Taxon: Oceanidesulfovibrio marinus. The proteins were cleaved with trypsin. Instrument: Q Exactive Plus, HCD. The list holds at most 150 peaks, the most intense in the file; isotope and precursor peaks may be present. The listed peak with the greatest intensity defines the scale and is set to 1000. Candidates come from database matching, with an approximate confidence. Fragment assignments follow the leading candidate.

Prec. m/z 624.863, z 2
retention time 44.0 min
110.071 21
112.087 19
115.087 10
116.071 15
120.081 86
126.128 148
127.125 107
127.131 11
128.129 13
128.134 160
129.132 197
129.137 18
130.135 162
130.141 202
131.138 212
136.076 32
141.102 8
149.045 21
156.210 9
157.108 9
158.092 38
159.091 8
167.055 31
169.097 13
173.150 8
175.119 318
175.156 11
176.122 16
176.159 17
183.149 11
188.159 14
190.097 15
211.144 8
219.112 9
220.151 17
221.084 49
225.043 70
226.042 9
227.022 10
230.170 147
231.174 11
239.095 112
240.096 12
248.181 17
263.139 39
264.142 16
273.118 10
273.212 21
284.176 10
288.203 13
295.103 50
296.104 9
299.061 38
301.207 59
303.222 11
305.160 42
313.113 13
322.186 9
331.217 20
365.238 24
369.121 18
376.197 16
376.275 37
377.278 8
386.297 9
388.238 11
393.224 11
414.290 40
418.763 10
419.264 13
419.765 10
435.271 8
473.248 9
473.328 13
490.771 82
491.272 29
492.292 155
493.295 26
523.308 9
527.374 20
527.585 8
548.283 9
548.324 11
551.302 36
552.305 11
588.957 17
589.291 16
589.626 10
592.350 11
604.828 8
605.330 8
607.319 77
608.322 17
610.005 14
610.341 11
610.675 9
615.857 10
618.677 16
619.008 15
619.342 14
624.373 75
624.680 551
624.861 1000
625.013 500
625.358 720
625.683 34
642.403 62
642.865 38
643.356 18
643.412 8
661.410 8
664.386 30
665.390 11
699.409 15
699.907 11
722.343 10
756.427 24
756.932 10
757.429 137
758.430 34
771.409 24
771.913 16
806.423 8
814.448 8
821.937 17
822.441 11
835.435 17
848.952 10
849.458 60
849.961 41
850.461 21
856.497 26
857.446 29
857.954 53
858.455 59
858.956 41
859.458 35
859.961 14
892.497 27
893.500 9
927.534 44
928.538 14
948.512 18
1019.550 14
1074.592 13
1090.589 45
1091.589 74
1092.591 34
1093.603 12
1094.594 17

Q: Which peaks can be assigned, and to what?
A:
y1 +R	175.119
y2 +F	322.186
y3 +A	393.224
y4 +V	492.292
y5 +D	607.319
y6 +D	722.343
y7 +L	835.435
y8 +L	948.512
b1 +(+229.16)-A	301.207
b2 +L	414.290
b3 +L	527.374
b4 +D	642.403
b5 +D	757.429
b6 +V	856.497
b7 +A	927.534
b8 +F	1074.592
y1-H2O	157.108
y1-NH3	158.092
y2-NH3	305.160
y3-NH3	376.197
a1	273.212
a2	386.297
p-H2O++	615.857
p++	624.861
int. AF	219.112
imm. R-NH3	112.087
imm. F	120.081
whole tag	230.170
reporter	126.128
reporter	127.125
reporter	127.131
reporter	128.129
reporter	128.134
reporter	129.132
reporter	129.137
reporter	130.135
reporter	130.141
reporter	131.138
y1 isotope	176.122
whole tag isotope	231.174
y4 isotope	493.295
y5 isotope	608.322
p++ isotope	625.358
b4 isotope	643.412
b5 isotope	758.430
b7 isotope	928.538

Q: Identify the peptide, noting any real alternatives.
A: {"(+229.16)-ALLDDVAFR": 0.99}